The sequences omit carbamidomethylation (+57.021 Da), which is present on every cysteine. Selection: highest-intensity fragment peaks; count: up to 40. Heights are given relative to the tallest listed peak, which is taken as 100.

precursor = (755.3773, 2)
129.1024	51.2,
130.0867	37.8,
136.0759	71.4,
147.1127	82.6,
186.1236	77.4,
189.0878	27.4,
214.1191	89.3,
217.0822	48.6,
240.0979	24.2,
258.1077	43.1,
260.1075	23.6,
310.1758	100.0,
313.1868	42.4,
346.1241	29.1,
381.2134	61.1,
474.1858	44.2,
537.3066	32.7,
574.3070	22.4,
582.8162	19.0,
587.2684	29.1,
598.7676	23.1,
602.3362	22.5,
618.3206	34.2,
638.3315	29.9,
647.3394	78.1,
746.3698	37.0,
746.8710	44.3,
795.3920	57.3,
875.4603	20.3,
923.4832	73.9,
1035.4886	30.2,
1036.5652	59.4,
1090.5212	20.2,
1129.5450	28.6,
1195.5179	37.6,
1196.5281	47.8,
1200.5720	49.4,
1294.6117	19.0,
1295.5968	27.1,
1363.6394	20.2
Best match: SEEQLKEEGVAYK [high]
Modified residues: none; Calculated mass: 1508.7359 Da; Precursor error: +2.8 ppm; Matched intensity: 70%; Backbone bonds with an ion: 9 of 12; Protein's organism: Pristionchus pacificus; Neutral mass: 1508.740 Da
Marked peaks:
129.1024	51.2 = y1-H2O,
130.0867	37.8 = y1-NH3,
136.0759	71.4 = Y immonium,
147.1127	82.6 = y1,
186.1236	77.4 = unknown,
189.0878	27.4 = a2,
214.1191	89.3 = unknown,
217.0822	48.6 = b2,
240.0979	24.2 = int. EQ-H2O,
258.1077	43.1 = int. EQ,
260.1075	23.6 = unknown,
310.1758	100.0 = y2,
313.1868	42.4 = unknown,
346.1241	29.1 = b3,
381.2134	61.1 = y3,
474.1858	44.2 = b4,
537.3066	32.7 = y5,
574.3070	22.4 = y10-NH3++,
582.8162	19.0 = y10++,
587.2684	29.1 = b5,
598.7676	23.1 = unknown,
602.3362	22.5 = unknown,
618.3206	34.2 = unknown,
638.3315	29.9 = y11-H2O++,
647.3394	78.1 = y11++,
746.3698	37.0 = precursor-H2O++,
746.8710	44.3 = precursor-NH3++,
795.3920	57.3 = y7,
875.4603	20.3 = unknown,
923.4832	73.9 = y8,
1035.4886	30.2 = unknown,
1036.5652	59.4 = y9,
1090.5212	20.2 = unknown,
1129.5450	28.6 = b10,
1195.5179	37.6 = unknown,
1196.5281	47.8 = unknown,
1200.5720	49.4 = b11,
1294.6117	19.0 = unknown,
1295.5968	27.1 = unknown,
1363.6394	20.2 = b12

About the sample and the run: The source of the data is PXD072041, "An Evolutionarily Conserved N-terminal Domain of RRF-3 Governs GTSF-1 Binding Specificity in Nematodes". The study's record names Caenorhabditis briggsae and Pristionchus pacificus. Experimental condition: material: whole animals (gravid adults); genotype: wild type; treatment: IgG control (rabbit IgG); time: adult; extract: immunoprecipitation. The proteins had been digested by trypsin. Peptides were fragmented with HCD and the spectra were recorded on Q Exactive Plus.